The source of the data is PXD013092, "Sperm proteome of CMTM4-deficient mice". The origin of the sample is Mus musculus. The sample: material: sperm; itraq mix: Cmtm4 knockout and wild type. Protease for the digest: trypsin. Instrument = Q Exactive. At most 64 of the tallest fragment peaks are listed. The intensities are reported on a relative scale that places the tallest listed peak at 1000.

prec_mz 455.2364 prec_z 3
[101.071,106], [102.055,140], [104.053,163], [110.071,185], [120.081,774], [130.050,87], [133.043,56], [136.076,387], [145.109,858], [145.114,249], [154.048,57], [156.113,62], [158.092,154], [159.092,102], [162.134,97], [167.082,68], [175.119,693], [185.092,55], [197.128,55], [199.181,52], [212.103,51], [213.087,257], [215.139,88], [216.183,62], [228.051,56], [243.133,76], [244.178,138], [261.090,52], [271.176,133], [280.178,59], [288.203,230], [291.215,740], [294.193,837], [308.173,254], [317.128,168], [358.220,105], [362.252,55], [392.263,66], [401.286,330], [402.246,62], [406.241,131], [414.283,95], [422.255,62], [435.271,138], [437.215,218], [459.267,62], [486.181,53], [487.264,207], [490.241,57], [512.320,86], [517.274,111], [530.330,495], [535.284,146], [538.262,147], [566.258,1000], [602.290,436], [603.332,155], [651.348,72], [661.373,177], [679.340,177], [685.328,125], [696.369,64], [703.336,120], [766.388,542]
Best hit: [iTRAQ4plex]-VNEDTMELIR (very strong)
Chemical formula: C54[13C]3H98N15[15N]O20S | Explained intensity: 36% | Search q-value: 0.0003 | Source protein: Long-chain fatty acid transport protein 4 (Slc27a4, Q91VE0) | Position in protein: 421-430 | Species: Mus musculus | Order not shown by the fragments: none
Annotated peaks:
[101.071,106] = unknown, [102.055,140] = imm E, [104.053,163] = imm M, [110.071,185] = unknown, [120.081,774] = unknown, [130.050,87] = unknown, [133.043,56] = unknown, [136.076,387] = unknown, [145.109,858] = whole tag, [145.114,249] = unknown, [154.048,57] = unknown, [156.113,62] = unknown, [158.092,154] = y1-NH3, [159.092,102] = unknown, [162.134,97] = unknown, [167.082,68] = unknown, [175.119,693] = y1, [185.092,55] = unknown, [197.128,55] = unknown, [199.181,52] = unknown, [212.103,51] = unknown, [213.087,257] = unknown, [215.139,88] = unknown, [216.183,62] = a1, [228.051,56] = unknown, [243.133,76] = unknown, [244.178,138] = b1, [261.090,52] = unknown, [271.176,133] = y2-NH3, [280.178,59] = unknown, [288.203,230] = y2, [291.215,740] = unknown, [294.193,837] = unknown, [308.173,254] = unknown, [317.128,168] = unknown, [358.220,105] = b2, [362.252,55] = unknown, [392.263,66] = unknown, [401.286,330] = y3, [402.246,62] = unknown, [406.241,131] = unknown, [414.283,95] = unknown, [422.255,62] = unknown, [435.271,138] = unknown, [437.215,218] = unknown, [459.267,62] = a3, [486.181,53] = unknown, [487.264,207] = b3, [490.241,57] = unknown, [512.320,86] = y4-H2O, [517.274,111] = unknown, [530.330,495] = y4, [535.284,146] = unknown, [538.262,147] = unknown, [566.258,1000] = unknown, [602.290,436] = b4, [603.332,155] = unknown, [651.348,72] = unknown, [661.373,177] = y5, [679.340,177] = unknown, [685.328,125] = b5-H2O, [696.369,64] = unknown, [703.336,120] = b5, [766.388,542] = unknown